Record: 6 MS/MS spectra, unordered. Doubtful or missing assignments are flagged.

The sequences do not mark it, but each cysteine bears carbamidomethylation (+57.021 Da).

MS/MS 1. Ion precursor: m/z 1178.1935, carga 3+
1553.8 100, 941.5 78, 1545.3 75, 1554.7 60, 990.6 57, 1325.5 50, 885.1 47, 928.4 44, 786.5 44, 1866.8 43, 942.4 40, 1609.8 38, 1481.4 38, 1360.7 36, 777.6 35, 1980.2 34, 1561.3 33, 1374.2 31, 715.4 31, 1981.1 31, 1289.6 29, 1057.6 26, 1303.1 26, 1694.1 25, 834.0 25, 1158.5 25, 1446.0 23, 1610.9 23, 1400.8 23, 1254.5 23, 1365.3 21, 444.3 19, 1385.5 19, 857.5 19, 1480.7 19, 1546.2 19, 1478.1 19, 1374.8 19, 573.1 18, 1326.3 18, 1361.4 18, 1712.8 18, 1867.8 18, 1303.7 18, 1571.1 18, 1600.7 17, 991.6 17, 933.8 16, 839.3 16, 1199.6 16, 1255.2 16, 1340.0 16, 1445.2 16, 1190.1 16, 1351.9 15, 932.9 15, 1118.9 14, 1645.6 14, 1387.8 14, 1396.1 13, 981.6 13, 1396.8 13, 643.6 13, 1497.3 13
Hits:
* T(ph)GQEAGQEGGADREASLELPAGEAAEAAAAAEEPAK, 70%
* TGQEAGQEGGADREAS(ph)LELPAGEAAEAAAAAEEPAK, 20%
Labelled peaks for the leading candidate:
1553.8 100 = y17+, 941.5 78 = b19-H3PO4++, 1545.3 75 = b32++, 1554.7 60 = y17+ isotope, 990.6 57 = b19++, 1325.5 50 = b28-H3PO4++, 885.1 47 = b18-H3PO4++ or y28+++, 928.4 44 = y10+, 786.5 44 = y8+, 1866.8 43 = b18+, 942.4 40 = unknown, 1609.8 38 = b33++, 1481.4 38 = unknown, 1360.7 36 = b29-H3PO4++, 777.6 35 = y17++, 1980.2 34 = unknown, 1561.3 33 = unknown, 1374.2 31 = b28++, 715.4 31 = y7+, 1981.1 31 = unknown, 1289.6 29 = unknown, 1057.6 26 = y11+, 1303.1 26 = b26++, 1694.1 25 = b35++, 834.0 25 = y18++, 1158.5 25 = b23-H2O++, 1446.0 23 = unknown, 1610.9 23 = unknown, 1400.8 23 = b29-H2O++, 1254.5 23 = b26-H3PO4++, 1365.3 21 = b28-H2O++, 444.3 19 = y4+, 1385.5 19 = y15+, 857.5 19 = y9+, 1480.7 19 = b31++, 1546.2 19 = unknown, 1478.1 19 = unknown, 1374.8 19 = unknown, 573.1 18 = y5+, 1326.3 18 = unknown, 1361.4 18 = unknown, 1712.8 18 = unknown, 1867.8 18 = b18+ isotope, 1303.7 18 = unknown, 1571.1 18 = unknown, 1600.7 17 = b33-H2O++, 991.6 17 = unknown, 933.8 16 = b18++, 839.3 16 = unknown, 1199.6 16 = y13+, 1255.2 16 = unknown, 1340.0 16 = unknown, 1445.2 16 = b30++, 1190.1 16 = unknown, 1351.9 15 = unknown, 932.9 15 = unknown, 1118.9 14 = b23-H3PO4++, 1645.6 14 = unknown, 1387.8 14 = unknown, 1396.1 13 = b30-H3PO4++, 981.6 13 = b19-H2O++, 1396.8 13 = unknown, 643.6 13 = unknown, 1497.3 13 = unknown

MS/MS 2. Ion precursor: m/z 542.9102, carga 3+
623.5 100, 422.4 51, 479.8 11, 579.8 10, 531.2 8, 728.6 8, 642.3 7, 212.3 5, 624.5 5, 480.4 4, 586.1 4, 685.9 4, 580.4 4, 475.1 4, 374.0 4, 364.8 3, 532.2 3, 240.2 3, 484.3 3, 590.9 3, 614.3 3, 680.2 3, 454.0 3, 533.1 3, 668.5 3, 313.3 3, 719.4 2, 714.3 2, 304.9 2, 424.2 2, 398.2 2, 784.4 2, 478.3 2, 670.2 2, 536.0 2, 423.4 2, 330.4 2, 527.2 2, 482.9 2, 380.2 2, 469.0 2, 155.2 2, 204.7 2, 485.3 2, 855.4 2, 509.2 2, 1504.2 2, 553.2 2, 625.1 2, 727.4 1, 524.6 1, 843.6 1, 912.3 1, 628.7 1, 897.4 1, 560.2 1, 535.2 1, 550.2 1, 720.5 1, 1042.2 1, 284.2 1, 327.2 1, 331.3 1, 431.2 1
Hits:
* TS(ph)ISAEDPSKPCVR, 70%
* TSIS(ph)AEDPSKPCVR, 15%
* T(ph)SISAEDPSKPCVR, 10%
Labelled peaks for the leading candidate:
623.5 100 = y11++, 422.4 51 = y7++, 479.8 11 = y8++, 579.8 10 = y10++, 531.2 8 = y4+, 728.6 8 = unknown, 642.3 7 = y5-NH3+, 212.3 5 = unknown, 624.5 5 = unknown, 480.4 4 = unknown, 586.1 4 = unknown, 685.9 4 = unknown, 580.4 4 = unknown, 475.1 4 = unknown, 374.0 4 = unknown, 364.8 3 = unknown, 532.2 3 = y4+ isotope, 240.2 3 = unknown, 484.3 3 = unknown, 590.9 3 = unknown, 614.3 3 = y11-H2O++, 680.2 3 = y12++, 454.0 3 = unknown, 533.1 3 = unknown, 668.5 3 = unknown, 313.3 3 = unknown, 719.4 2 = unknown, 714.3 2 = y13-H3PO4++, 304.9 2 = unknown, 424.2 2 = unknown, 398.2 2 = unknown, 784.4 2 = b7+, 478.3 2 = unknown, 670.2 2 = unknown, 536.0 2 = unknown, 423.4 2 = unknown, 330.4 2 = y5++, 527.2 2 = unknown, 482.9 2 = unknown, 380.2 2 = unknown, 469.0 2 = unknown, 155.2 2 = unknown, 204.7 2 = unknown, 485.3 2 = unknown, 855.4 2 = unknown, 509.2 2 = unknown, 1504.2 2 = unknown, 553.2 2 = unknown, 625.1 2 = unknown, 727.4 1 = unknown, 524.6 1 = unknown, 843.6 1 = unknown, 912.3 1 = unknown, 628.7 1 = unknown, 897.4 1 = unknown, 560.2 1 = unknown, 535.2 1 = unknown, 550.2 1 = unknown, 720.5 1 = unknown, 1042.2 1 = unknown, 284.2 1 = unknown, 327.2 1 = unknown, 331.3 1 = unknown, 431.2 1 = unknown

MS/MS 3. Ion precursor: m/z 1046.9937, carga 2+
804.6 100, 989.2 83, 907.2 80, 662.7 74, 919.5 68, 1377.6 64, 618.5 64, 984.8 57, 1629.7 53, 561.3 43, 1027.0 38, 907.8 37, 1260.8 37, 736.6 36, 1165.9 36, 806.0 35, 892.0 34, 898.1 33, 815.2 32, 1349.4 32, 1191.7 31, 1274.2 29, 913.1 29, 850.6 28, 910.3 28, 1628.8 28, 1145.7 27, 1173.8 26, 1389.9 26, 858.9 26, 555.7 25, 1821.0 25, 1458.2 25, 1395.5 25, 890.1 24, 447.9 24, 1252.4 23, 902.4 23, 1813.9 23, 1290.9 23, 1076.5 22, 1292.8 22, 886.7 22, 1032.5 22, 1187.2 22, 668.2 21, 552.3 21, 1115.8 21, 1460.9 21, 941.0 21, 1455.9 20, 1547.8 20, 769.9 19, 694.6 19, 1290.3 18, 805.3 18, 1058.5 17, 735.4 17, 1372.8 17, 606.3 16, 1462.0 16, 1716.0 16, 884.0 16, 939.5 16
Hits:
* IS(ph)PSPAAEDLIDSVGLSGER, 85%
* ISPS(ph)PAAEDLIDSVGLSGER, 10%
Cleavages seen: 12 of 19
Residues whose order the peaks leave open: I1-S2, P5-A6, S13-V14, L16-R20
Labelled peaks for the leading candidate:
804.6 100 = y8+, 989.2 83 = unknown, 907.2 80 = y18++, 662.7 74 = unknown, 919.5 68 = y9+, 1377.6 64 = b14-H3PO4+, 618.5 64 = y6+, 984.8 57 = unknown, 1629.7 53 = unknown, 561.3 43 = y5+, 1027.0 38 = unknown, 907.8 37 = unknown, 1260.8 37 = y12+, 736.6 36 = unknown, 1165.9 36 = unknown, 806.0 35 = unknown, 892.0 34 = unknown, 898.1 33 = unknown, 815.2 32 = y16++, 1349.4 32 = unknown, 1191.7 31 = b12-H3PO4+, 1274.2 29 = unknown, 913.1 29 = unknown, 850.6 28 = b9-H3PO4+, 910.3 28 = unknown, 1628.8 28 = y16+, 1145.7 27 = y11+, 1173.8 26 = unknown, 1389.9 26 = y13+, 858.9 26 = y17++, 555.7 25 = unknown, 1821.0 25 = b19-H3PO4+, 1458.2 25 = unknown, 1395.5 25 = unknown, 890.1 24 = unknown, 447.9 24 = unknown, 1252.4 23 = unknown, 902.4 23 = unknown, 1813.9 23 = unknown, 1290.9 23 = unknown, 1076.5 22 = b11-H3PO4+, 1292.8 22 = unknown, 886.7 22 = unknown, 1032.5 22 = y10+, 1187.2 22 = unknown, 668.2 21 = unknown, 552.3 21 = unknown, 1115.8 21 = unknown, 1460.9 21 = y14+, 941.0 21 = unknown, 1455.9 20 = unknown, 1547.8 20 = b16-H3PO4+, 769.9 19 = unknown, 694.6 19 = unknown, 1290.3 18 = unknown, 805.3 18 = unknown, 1058.5 17 = unknown, 735.4 17 = b8-H3PO4+, 1372.8 17 = y13-NH3+, 606.3 16 = b7-H3PO4+, 1462.0 16 = y14+ isotope, 1716.0 16 = y17+, 884.0 16 = unknown, 939.5 16 = unknown

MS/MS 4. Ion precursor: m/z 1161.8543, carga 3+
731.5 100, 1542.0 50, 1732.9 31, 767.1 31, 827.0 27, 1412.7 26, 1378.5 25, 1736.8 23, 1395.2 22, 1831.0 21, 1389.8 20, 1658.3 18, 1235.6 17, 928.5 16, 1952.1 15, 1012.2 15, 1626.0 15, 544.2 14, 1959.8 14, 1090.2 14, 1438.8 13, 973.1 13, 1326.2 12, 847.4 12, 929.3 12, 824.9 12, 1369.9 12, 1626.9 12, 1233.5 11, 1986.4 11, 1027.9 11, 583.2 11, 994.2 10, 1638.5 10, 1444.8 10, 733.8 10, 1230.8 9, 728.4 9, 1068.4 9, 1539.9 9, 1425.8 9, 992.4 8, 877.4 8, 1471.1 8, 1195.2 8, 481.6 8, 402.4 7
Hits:
* (ac)-M(ox)DLLASYGDDEDRSPLDAPES(ph)PTAAAIAASAPK, 85%
* (ac)-M(ox)DLLASYGDDEDRSPLDAPESPT(ph)AAAIAASAPK, 5%
Cleavages seen: 10 of 32
Residues whose order the peaks leave open: M1-D9, D10-R13, S14-L16, P19-E20, P22-A25, A26-I27, S30-K33
Labelled peaks for the leading candidate:
731.5 100 = y15++, 1542.0 50 = b29++, 1732.9 31 = unknown, 767.1 31 = y16++, 827.0 27 = unknown, 1412.7 26 = unknown, 1378.5 25 = b25++, 1736.8 23 = unknown, 1395.2 22 = unknown, 1831.0 21 = unknown, 1389.8 20 = unknown, 1658.3 18 = unknown, 1235.6 17 = y13+, 928.5 16 = unknown, 1952.1 15 = unknown, 1012.2 15 = b18++, 1626.0 15 = unknown, 544.2 14 = y6+, 1959.8 14 = unknown, 1090.2 14 = unknown, 1438.8 13 = unknown, 973.1 13 = y20++, 1326.2 12 = unknown, 847.4 12 = unknown, 929.3 12 = unknown, 824.9 12 = y17++, 1369.9 12 = unknown, 1626.9 12 = unknown, 1233.5 11 = unknown, 1986.4 11 = unknown, 1027.9 11 = unknown, 583.2 11 = unknown, 994.2 10 = unknown, 1638.5 10 = unknown, 1444.8 10 = y15-NH3+, 733.8 10 = unknown, 1230.8 9 = y24++, 728.4 9 = y8+, 1068.4 9 = y12+, 1539.9 9 = b13+, 1425.8 9 = unknown, 992.4 8 = unknown, 877.4 8 = unknown, 1471.1 8 = b27++, 1195.2 8 = unknown, 481.6 8 = unknown, 402.4 7 = y4+

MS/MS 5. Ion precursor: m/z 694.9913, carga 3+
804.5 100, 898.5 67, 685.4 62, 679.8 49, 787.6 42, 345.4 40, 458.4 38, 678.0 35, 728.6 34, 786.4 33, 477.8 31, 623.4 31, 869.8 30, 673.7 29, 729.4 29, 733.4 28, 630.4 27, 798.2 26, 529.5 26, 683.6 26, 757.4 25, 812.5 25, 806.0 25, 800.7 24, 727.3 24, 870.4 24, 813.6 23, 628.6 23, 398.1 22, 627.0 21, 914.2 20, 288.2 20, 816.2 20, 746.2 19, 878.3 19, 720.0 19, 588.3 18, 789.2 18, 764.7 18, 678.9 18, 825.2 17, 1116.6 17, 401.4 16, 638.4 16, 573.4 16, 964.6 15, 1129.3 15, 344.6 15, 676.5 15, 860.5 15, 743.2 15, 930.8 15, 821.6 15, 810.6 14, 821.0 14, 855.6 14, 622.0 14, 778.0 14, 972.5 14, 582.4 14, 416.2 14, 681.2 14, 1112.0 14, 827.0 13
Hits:
* S(ph)LGTGPGTGGPS(ph)PAGVTALGIR, 45%
* SLGTGPGT(ph)GGPS(ph)PAGVTALGIR, 25%
* SLGT(ph)GPGTGGPS(ph)PAGVTALGIR, 20%
Labelled peaks for the leading candidate:
804.5 100 = b18-H2O++, 898.5 67 = b20++, 685.4 62 = unknown, 679.8 49 = unknown, 787.6 42 = unknown, 345.4 40 = y3+, 458.4 38 = y4+, 678.0 35 = b15++, 728.6 34 = unknown, 786.4 33 = y8+, 477.8 31 = y10++, 623.4 31 = unknown, 869.8 30 = b19++, 673.7 29 = unknown, 729.4 29 = unknown, 733.4 28 = b8-H2O+, 630.4 27 = y6+, 798.2 26 = unknown, 529.5 26 = y5+, 683.6 26 = unknown, 757.4 25 = unknown, 812.5 25 = unknown, 806.0 25 = unknown, 800.7 24 = unknown, 727.3 24 = b16++, 870.4 24 = unknown, 813.6 23 = unknown, 628.6 23 = unknown, 398.1 22 = unknown, 627.0 21 = unknown, 914.2 20 = unknown, 288.2 20 = y2+, 816.2 20 = unknown, 746.2 19 = y16++, 878.3 19 = unknown, 720.0 19 = unknown, 588.3 18 = unknown, 789.2 18 = unknown, 764.7 18 = b18-H3PO4++, 678.9 18 = unknown, 825.2 17 = unknown, 1116.6 17 = unknown, 401.4 16 = unknown, 638.4 16 = y13++, 573.4 16 = unknown, 964.6 15 = unknown, 1129.3 15 = b12+, 344.6 15 = unknown, 676.5 15 = unknown, 860.5 15 = unknown, 743.2 15 = unknown, 930.8 15 = unknown, 821.6 15 = unknown, 810.6 14 = unknown, 821.0 14 = b19-H3PO4++, 855.6 14 = unknown, 622.0 14 = unknown, 778.0 14 = b17++, 972.5 14 = unknown, 582.4 14 = unknown, 416.2 14 = unknown, 681.2 14 = unknown, 1112.0 14 = unknown, 827.0 13 = unknown

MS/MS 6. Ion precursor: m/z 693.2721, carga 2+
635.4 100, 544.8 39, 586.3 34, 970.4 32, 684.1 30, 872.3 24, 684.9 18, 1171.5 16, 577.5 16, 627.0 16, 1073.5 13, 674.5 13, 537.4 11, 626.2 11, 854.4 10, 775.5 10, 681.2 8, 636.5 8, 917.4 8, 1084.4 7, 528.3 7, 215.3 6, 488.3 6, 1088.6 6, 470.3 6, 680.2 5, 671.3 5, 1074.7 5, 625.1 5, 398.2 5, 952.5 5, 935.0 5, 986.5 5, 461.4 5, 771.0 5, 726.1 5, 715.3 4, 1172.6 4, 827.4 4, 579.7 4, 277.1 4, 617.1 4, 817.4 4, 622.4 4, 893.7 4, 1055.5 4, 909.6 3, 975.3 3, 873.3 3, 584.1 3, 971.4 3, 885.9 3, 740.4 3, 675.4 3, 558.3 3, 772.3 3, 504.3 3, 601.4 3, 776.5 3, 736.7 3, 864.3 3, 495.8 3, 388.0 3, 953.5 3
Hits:
* TLSNPTGS(ph)SS(ph)FK, 45%
* TLSNPTGSS(ph)S(ph)FK, 45%
* TLSNPTGS(ph)S(ph)SFK, 10%
Labelled peaks for the leading candidate:
635.4 100 = unknown, 544.8 39 = unknown, 586.3 34 = y10++, 970.4 32 = y8+, 684.1 30 = p-H2O++, 872.3 24 = y8-H3PO4+, 684.9 18 = unknown, 1171.5 16 = y10+, 577.5 16 = y10-H2O++, 627.0 16 = unknown, 1073.5 13 = y10-H3PO4+, 674.5 13 = y6-H3PO4+, 537.4 11 = y10-H3PO4++, 626.2 11 = unknown, 854.4 10 = unknown, 775.5 10 = y7-H3PO4+, 681.2 8 = unknown, 636.5 8 = unknown, 917.4 8 = unknown, 1084.4 7 = y9+, 528.3 7 = unknown, 215.3 6 = b2+, 488.3 6 = unknown, 1088.6 6 = unknown, 470.3 6 = unknown, 680.2 5 = unknown, 671.3 5 = b7+, 1074.7 5 = y10-H3PO4+ isotope, 625.1 5 = unknown, 398.2 5 = b4-H2O+, 952.5 5 = y8-H2O+, 935.0 5 = unknown, 986.5 5 = y9-H3PO4+, 461.4 5 = y3+, 771.0 5 = unknown, 726.1 5 = unknown, 715.3 4 = y5+, 1172.6 4 = y10+ isotope, 827.4 4 = b9-H3PO4+, 579.7 4 = unknown, 277.1 4 = unknown, 617.1 4 = y5-H3PO4+, 817.4 4 = unknown, 622.4 4 = unknown, 893.7 4 = unknown, 1055.5 4 = unknown, 909.6 3 = unknown, 975.3 3 = unknown, 873.3 3 = unknown, 584.1 3 = unknown, 971.4 3 = y8+ isotope, 885.9 3 = unknown, 740.4 3 = b8-H3PO4+, 675.4 3 = y6-H3PO4+ isotope, 558.3 3 = unknown, 772.3 3 = y6+, 504.3 3 = unknown, 601.4 3 = unknown, 776.5 3 = y7-H3PO4+ isotope, 736.7 3 = unknown, 864.3 3 = unknown, 495.8 3 = unknown, 388.0 3 = unknown, 953.5 3 = unknown

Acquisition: The study asks which phosphorylation events depend on the kinase TAR1 in Chlamydomonas reinhardtii under photoautotrophic nitrogen-deficient conditions with air containing 5% CO2. Wild type, the tar1-1 mutant and a third line (C1, probably a complemented line) were sampled at 0, 0.5 and 6 h, with four replicates each, for phosphoproteomics. Phosphopeptide-enriched digests of Chlamydomonas cells analysed by LC-MS/MS on an LTQ Orbitrap. Enzymatic digestion was performed using trypsin. Measurements were performed with LTQ Orbitrap as the instrument. Fragment m/z values are accurate only to about 0.5.